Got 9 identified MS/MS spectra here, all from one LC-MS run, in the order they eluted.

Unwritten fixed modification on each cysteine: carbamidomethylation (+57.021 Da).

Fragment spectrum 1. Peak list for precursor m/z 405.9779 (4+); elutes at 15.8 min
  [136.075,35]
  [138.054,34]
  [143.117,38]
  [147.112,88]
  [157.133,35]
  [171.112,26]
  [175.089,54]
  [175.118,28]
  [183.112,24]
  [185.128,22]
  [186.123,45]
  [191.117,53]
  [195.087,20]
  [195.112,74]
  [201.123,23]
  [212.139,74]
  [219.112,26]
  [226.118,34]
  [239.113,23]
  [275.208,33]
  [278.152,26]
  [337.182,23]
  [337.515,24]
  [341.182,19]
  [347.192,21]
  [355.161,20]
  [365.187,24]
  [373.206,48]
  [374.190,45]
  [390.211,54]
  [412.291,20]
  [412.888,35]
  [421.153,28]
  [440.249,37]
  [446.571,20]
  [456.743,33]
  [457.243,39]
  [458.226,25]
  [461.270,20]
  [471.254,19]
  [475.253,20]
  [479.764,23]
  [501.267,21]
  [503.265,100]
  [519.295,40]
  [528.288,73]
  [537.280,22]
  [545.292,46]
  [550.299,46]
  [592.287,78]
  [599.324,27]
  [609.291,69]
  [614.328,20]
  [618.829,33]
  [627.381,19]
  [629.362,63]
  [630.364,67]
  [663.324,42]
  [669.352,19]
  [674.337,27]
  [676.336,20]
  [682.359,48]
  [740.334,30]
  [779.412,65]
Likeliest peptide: VALTHGPTNVKPQMK [near certain]
Theoretical neutral mass: 1619.8817 Da
Precursor mass error: +0.5 ppm
Explained intensity: 19%
Fragment assignments: 143.12 [a(2)], 147.11 [y(1)], 171.11 [b(2)], 278.15 [y(2)], 412.89 [y(11)^3], 446.57 [y(12)^3], 503.27 [y(4)], 550.30 [y(10)^2], 614.33 [y(5)-NH3], 618.83 [y(11)^2], 669.35 [y(12)^2]

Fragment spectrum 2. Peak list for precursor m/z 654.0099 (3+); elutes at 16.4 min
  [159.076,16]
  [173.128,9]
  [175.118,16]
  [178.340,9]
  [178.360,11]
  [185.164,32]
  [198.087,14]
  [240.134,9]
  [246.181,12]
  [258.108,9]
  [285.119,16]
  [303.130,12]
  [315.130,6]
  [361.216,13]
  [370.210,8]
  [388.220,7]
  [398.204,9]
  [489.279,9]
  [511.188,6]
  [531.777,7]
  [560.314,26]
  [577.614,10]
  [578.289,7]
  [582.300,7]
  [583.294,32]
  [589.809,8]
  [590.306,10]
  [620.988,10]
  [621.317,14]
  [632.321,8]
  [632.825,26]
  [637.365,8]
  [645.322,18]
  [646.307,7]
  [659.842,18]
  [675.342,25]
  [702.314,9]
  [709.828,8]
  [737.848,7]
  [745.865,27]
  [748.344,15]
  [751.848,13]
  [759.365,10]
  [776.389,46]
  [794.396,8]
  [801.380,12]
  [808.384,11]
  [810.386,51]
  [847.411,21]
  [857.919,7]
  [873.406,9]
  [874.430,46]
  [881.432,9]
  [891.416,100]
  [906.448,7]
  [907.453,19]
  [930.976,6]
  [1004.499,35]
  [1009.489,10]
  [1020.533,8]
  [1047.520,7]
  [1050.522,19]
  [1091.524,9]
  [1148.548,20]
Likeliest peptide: VLKEGDGYERPNEGAVVK [very likely]
Theoretical neutral mass: 1959.0062 Da
Precursor mass error: +0.9 ppm
Explained intensity: 31%
Fragment assignments: 173.13 [y(3)^2], 185.16 [a(2)], 246.18 [y(2)], 258.11 [int. EGA], 583.29 [y(16)^3], 620.99 [y(17)^3], 621.32 [y(17)^3 isotope], 659.84 [y(12)^2], 745.87 [y(14)^2], 801.38 [y(15)-H2O^2], 808.38 [b(15)^2], 810.39 [y(15)^2], 857.92 [b(16)^2], 874.43 [y(16)^2], 907.45 [b(17)^2], 930.98 [y(17)^2]

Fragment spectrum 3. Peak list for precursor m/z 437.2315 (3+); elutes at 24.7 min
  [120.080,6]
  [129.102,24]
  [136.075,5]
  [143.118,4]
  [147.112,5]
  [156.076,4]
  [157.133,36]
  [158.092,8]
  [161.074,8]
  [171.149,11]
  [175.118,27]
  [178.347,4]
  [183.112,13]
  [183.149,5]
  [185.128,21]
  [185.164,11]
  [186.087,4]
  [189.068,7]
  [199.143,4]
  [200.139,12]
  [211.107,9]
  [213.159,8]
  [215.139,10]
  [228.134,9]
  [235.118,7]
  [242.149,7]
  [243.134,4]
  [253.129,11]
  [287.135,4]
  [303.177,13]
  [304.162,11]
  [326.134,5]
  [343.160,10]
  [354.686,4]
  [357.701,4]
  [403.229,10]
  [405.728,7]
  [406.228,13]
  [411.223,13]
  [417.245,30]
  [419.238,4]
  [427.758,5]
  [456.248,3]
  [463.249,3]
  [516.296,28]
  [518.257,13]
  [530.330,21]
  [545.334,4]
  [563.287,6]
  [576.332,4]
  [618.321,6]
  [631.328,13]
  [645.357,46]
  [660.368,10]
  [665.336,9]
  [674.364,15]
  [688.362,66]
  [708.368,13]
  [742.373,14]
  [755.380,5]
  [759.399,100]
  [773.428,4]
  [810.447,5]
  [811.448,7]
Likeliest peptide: ALGAELHLSDQR [very likely]
Theoretical neutral mass: 1308.6786 Da
Precursor mass error: -4.5 ppm
Explained intensity: 19%
Fragment assignments: 157.13 [a(2)], 158.09 [y(1)-NH3], 175.12 [y(1)], 185.13 [b(2)], 242.15 [b(3)], 303.18 [y(2)], 403.23 [b(8)^2], 563.29 [y(10)^2], 618.32 [y(5)], 674.36 [b(7)-H2O], 755.38 [y(6)]

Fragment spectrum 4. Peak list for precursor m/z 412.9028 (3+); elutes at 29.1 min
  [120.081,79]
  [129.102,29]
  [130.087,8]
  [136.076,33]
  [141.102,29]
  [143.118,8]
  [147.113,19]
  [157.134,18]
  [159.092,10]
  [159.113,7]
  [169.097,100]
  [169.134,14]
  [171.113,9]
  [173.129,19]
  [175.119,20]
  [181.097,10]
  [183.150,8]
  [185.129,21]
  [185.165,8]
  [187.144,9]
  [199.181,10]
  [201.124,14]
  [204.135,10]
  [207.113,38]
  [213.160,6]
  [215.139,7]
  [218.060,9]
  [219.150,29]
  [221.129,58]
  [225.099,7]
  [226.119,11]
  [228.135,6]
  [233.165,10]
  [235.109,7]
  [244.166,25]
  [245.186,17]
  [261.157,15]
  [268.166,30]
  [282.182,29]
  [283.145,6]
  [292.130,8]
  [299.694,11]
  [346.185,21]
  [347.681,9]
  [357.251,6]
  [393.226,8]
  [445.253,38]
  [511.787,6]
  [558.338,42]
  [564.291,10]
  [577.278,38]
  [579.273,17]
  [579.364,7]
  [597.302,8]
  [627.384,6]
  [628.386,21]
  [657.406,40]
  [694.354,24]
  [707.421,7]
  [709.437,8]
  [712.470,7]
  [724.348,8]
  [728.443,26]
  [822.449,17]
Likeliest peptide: LTSLDQYIKR [very likely]
Theoretical neutral mass: 1235.6874 Da
Precursor mass error: -0.7 ppm
Explained intensity: 9%
Fragment assignments: 136.08 [Imm-Y], 175.12 [y(1)], 187.14 [a(2)], 215.14 [b(2)], 511.79 [y(8)^2], 579.36 [y(4)], 707.42 [y(5)], 822.45 [y(6)]

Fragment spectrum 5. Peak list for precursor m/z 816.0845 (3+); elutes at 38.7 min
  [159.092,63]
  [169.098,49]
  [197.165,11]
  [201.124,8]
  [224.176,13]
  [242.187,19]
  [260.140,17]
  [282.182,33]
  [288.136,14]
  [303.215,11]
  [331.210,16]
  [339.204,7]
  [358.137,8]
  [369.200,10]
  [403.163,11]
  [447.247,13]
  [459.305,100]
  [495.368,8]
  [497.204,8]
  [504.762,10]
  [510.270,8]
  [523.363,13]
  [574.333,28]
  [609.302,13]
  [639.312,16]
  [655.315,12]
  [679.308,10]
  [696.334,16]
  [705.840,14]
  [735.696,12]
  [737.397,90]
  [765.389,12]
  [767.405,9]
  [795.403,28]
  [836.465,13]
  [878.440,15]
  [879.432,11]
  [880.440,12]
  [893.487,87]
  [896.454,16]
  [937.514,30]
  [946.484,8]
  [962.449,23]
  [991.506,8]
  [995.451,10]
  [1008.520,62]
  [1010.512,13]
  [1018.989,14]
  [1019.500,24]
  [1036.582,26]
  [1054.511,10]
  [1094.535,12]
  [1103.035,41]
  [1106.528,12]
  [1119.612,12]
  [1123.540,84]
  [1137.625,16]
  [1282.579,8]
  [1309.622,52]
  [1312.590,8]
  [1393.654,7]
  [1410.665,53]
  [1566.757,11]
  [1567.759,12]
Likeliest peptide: KLPAIGGNEGVTWDDGVYDGVRK [near certain]
Theoretical neutral mass: 2445.2288 Da
Precursor mass error: +1.2 ppm
Explained intensity: 79%
Fragment assignments: 159.09 [Imm-W], 169.10 [int. PA], 201.12 [int. VT], 224.18 [b(2)-H2O], 242.19 [b(2)], 260.14 [int. TW-CO], 282.18 [b(6)-NH3^2], 288.14 [int. TW], 303.22 [y(2)], 339.20 [int. PAIG], 358.14 [int. GGNE], 369.20 [y(6)^2], 403.16 [int. TWD], 447.25 [y(8)^2], 459.31 [y(4)], 495.37 [a(5)], 504.76 [y(9)^2], 510.27 [int. PAIGGN], 523.36 [b(5)], 574.33 [y(5)], 655.32 [y(11)^2], 705.84 [y(12)^2], 735.70 [y(21)^3], 737.40 [y(6)], 836.47 [y(7)], 893.49 [y(8)], 937.51 [b(10)], 962.45 [y(18)^2], 1008.52 [y(9)], 1018.99 [y(19)^2], 1036.58 [b(11)], 1054.51 [y(20)^2], 1103.04 [y(21)^2], 1119.61 [b(12)-H2O], 1123.54 [y(10)], 1137.63 [b(12)], 1309.62 [y(11)], 1393.65 [y(12)-NH3], 1410.67 [y(12)], 1566.76 [y(14)], 1567.76 [y(14) isotope]

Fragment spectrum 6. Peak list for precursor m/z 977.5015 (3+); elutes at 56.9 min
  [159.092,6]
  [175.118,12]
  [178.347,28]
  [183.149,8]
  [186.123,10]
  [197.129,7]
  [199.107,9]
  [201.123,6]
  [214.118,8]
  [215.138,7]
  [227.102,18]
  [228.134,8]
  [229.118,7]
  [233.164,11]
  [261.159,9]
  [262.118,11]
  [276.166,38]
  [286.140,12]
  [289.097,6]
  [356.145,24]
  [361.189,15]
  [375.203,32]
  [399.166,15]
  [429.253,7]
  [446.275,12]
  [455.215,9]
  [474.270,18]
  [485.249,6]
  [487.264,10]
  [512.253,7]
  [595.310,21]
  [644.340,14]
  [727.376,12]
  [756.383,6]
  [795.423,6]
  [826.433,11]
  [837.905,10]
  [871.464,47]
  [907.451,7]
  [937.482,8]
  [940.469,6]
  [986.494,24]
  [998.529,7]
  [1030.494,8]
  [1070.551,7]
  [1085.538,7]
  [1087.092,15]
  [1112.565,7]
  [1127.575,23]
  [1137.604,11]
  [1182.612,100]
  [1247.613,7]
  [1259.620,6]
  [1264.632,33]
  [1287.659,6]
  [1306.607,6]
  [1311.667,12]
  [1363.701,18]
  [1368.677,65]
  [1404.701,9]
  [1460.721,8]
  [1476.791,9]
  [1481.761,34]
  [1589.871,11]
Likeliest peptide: DSPEEVTPASQTVLLVHGFGASIPHWR [very likely]
Theoretical neutral mass: 2929.4723 Da
Precursor mass error: +3.6 ppm
Explained intensity: 19%
Fragment assignments: 159.09 [Imm-W], 175.12 [y(1)], 595.31 [y(4)], 795.42 [y(6)], 1070.55 [y(9)], 1087.09 [y(20)^2], 1127.58 [y(10)], 1137.60 [y(21)^2], 1247.61 [y(11)-NH3], 1264.63 [y(11)], 1363.70 [y(12)], 1476.79 [y(13)], 1589.87 [y(14)]
Probable second peptide in the scan: IFNVLGEPVDNLGPVDTR (2+), giving 261.16 [b(2)], 276.17 [y(2)], 375.20 [b(3)], 474.27 [b(4)], 644.34 [y(6)], 871.46 [y(8)], 986.49 [y(9)], 1182.61 [y(11)], 1368.68 [y(13)], 1481.76 [y(14)]

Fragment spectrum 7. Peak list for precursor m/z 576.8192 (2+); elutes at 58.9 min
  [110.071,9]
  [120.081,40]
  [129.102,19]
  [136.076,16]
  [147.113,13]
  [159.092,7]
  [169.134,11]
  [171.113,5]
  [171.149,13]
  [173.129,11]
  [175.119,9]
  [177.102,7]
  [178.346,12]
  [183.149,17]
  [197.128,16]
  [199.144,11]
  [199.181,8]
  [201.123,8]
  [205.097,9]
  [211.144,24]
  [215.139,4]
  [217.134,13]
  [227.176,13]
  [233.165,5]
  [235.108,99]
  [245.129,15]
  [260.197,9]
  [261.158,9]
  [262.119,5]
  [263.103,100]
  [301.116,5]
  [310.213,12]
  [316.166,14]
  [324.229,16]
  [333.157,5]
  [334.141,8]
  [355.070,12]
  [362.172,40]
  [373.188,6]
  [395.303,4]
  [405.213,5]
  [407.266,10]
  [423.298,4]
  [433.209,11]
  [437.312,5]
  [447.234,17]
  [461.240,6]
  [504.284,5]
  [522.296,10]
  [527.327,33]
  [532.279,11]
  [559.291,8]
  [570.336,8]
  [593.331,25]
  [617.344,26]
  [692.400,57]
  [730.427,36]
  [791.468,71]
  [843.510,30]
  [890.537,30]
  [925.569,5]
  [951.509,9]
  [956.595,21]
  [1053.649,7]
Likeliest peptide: DFVVVADFIK [near certain]
Theoretical neutral mass: 1151.6227 Da
Precursor mass error: +1.0 ppm
Explained intensity: 52%
Fragment assignments: 120.08 [Imm-F], 129.10 [y(1)-H2O], 147.11 [y(1)], 171.11 [int. VA], 171.15 [int. VV-CO], 199.14 [int. VV], 235.11 [a(2)], 260.20 [y(2)], 263.10 [b(2)], 334.14 [int. ADF], 362.17 [b(3)], 407.27 [y(3)], 433.21 [int. VADF], 461.24 [b(4)], 504.28 [y(4)-H2O], 522.30 [y(4)], 593.33 [y(5)], 692.40 [y(6)], 791.47 [y(7)], 890.54 [y(8)]
Probable second peptide in the scan: VPLILGIWGGK (2+), giving 197.13 [b(2)], 261.16 [y(3)], 310.21 [b(3)], 423.30 [b(4)], 447.23 [y(4)], 617.34 [y(6)], 730.43 [y(7)], 843.51 [y(8)], 956.60 [y(9)], 1053.65 [y(10)]

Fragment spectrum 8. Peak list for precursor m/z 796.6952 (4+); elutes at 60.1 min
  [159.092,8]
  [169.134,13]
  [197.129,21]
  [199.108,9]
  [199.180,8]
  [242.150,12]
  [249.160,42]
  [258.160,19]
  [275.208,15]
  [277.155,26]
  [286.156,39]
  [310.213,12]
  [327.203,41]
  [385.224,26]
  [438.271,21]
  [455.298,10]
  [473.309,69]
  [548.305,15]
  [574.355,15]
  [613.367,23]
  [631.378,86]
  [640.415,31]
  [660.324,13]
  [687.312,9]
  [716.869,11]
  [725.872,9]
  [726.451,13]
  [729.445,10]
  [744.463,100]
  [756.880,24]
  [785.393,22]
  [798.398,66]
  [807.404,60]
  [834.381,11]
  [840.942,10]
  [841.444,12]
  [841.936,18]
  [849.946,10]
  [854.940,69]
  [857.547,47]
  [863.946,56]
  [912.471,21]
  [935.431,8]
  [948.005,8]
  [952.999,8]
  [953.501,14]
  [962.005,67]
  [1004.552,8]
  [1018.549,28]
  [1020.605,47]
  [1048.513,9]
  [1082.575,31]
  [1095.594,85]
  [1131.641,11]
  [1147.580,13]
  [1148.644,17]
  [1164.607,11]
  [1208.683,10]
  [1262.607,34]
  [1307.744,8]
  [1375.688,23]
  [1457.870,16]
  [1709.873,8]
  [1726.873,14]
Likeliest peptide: YLASDHFTLVDLHTIPVIQYLLGTPTKK [near certain]
Theoretical neutral mass: 3182.7380 Da
Precursor mass error: +4.3 ppm
Explained intensity: 75%
Fragment assignments: 169.13 [int. PV-CO], 197.13 [int. PV], 199.11 [int. TP], 242.15 [int. IQ], 249.16 [a(2)], 275.21 [y(2)], 277.16 [b(2)], 310.21 [int. IPV], 327.20 [int. PTK], 438.27 [int. PVIQ], 455.30 [y(4)-H2O], 473.31 [y(4)], 574.36 [y(5)], 613.37 [y(6)-H2O], 631.38 [y(6)], 687.31 [b(6)], 726.45 [y(7)-H2O], 729.45 [y(13)^2], 744.46 [y(7)], 756.88 [b(13)^2], 798.40 [b(14)-H2O^2], 807.40 [b(14)^2], 834.38 [b(7)], 854.94 [b(15)-H2O^2], 857.55 [y(8)], 863.95 [b(15)^2], 912.47 [b(16)^2], 935.43 [b(8)], 953.00 [b(17)-H2O^2], 953.50 [b(17)-H2O^2 isotope], 962.01 [b(17)^2], 1018.55 [b(18)^2], 1020.61 [y(9)], 1048.51 [b(9)], 1082.58 [b(19)^2], 1131.64 [y(10)-NH3], 1147.58 [b(10)], 1262.61 [b(11)], 1375.69 [b(12)], 1457.87 [y(13)], 1726.87 [b(15)]
Probable second peptide in the scan: WVVLPGWDPVVAVR (2+), giving 286.16 [b(2)], 385.22 [b(3)], 640.42 [y(6)], 1095.59 [y(10)], 1208.68 [y(11)], 1307.74 [y(12)]

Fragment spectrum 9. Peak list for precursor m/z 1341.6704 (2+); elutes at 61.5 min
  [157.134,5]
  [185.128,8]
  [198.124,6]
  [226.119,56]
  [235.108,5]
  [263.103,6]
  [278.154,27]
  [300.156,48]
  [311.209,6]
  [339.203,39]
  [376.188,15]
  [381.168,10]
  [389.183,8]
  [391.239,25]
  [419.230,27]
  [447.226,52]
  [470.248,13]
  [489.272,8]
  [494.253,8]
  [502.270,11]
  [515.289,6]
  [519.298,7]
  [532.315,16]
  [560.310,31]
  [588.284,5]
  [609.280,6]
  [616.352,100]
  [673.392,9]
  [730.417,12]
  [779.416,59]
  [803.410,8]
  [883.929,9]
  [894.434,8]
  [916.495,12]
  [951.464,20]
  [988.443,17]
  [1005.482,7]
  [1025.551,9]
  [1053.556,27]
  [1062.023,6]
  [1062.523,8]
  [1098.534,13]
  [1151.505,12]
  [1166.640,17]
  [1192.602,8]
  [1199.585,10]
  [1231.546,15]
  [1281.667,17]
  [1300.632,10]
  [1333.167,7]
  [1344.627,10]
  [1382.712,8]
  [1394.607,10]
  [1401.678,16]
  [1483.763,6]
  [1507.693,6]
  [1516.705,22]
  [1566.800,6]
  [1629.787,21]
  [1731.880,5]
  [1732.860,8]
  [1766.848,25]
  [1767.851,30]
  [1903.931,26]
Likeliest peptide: ALDFILGWHLDTTTFGDYPQIMK [near certain]
Theoretical neutral mass: 2681.3200 Da
Precursor mass error: +2.3 ppm
Explained intensity: 88%
Fragment assignments: 157.13 [a(2)], 185.13 [b(2)], 198.12 [int. PQ-CO], 226.12 [int. PQ], 235.11 [int. DF-CO], 263.10 [int. DF], 278.15 [y(2)], 300.16 [b(3)], 339.20 [int. PQI], 376.19 [int. LDF], 381.17 [int. GWH], 389.18 [int. YPQ], 391.24 [y(3)], 419.23 [a(4)], 447.23 [b(4)], 470.25 [int. PQIM], 489.27 [int. LDFI], 494.25 [int. LGWH], 502.27 [y(4)-NH3], 519.30 [y(4)], 532.32 [a(5)], 560.31 [b(5)], 616.35 [y(5)], 673.39 [b(6)], 730.42 [b(7)], 779.42 [y(6)], 883.93 [y(15)^2], 894.43 [y(7)], 916.50 [b(8)], 951.46 [y(8)], 1005.48 [y(17)^2], 1053.56 [b(9)], 1062.02 [y(18)^2], 1062.52 [y(18)^2 isotope], 1098.53 [y(9)], 1166.64 [b(10)], 1199.59 [y(10)], 1281.67 [b(11)], 1300.63 [y(11)], 1333.17 [parent-NH3^2], 1382.71 [b(12)], 1401.68 [y(12)], 1483.76 [b(13)], 1516.71 [y(13)], 1566.80 [b(14)-H2O], 1629.79 [y(14)], 1731.88 [b(15)], 1766.85 [y(15)], 1767.85 [y(15) isotope], 1903.93 [b(17)]

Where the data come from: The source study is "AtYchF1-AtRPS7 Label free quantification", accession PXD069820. In terms of species, the sample is from Arabidopsis thaliana. Conditions of this sample: material: whole seedlings; time: 11 days old. Enzyme used for proteolysis: trypsin. Peptides were fragmented with HCD and the spectra were recorded on Orbitrap Fusion Lumos.